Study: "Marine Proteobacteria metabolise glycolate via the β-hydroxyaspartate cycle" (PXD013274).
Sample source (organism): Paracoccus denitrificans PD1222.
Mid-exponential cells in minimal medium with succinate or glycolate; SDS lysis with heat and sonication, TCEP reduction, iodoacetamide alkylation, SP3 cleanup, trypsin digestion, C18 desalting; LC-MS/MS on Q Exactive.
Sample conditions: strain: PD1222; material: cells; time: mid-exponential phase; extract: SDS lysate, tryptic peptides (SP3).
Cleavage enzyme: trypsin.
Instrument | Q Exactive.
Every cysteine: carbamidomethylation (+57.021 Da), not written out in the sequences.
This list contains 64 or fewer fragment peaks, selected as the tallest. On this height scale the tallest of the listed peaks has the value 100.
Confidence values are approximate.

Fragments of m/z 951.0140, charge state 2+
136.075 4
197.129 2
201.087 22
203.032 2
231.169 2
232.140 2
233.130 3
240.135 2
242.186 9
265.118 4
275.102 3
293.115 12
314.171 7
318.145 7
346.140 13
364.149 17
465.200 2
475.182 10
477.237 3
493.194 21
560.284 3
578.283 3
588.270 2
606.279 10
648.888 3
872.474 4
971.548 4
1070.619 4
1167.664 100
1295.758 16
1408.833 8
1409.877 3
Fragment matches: 136.075 = Imm-Y | 197.129 = internal PV | 201.087 = internal AE | 242.186 = internal LK | 265.118 = a2 | 275.102 = b2-H2O | 293.115 = b2 | 314.171 = internal AEL | 346.140 = b3-H2O | 364.149 = b3 | 465.200 = a4 | 475.182 = b4-H2O | 477.237 = internal YAEL | 493.194 = b4 | 560.284 = y4 | 578.283 = a5 | 588.270 = b5-H2O | 606.279 = b5 | 872.474 = y7 | 971.548 = y8 | 1070.619 = y9 | 1167.664 = y10 | 1295.758 = y11 | 1408.833 = y12
Assignment: EYAELKPVVAQIAQWR
P(correct): 0.99
Could also be: nothing close
Modifications: none
Calculated mass: 1900.0207 Da
Share of listed intensity explained: 92%
Neutral mass: 1900.013 Da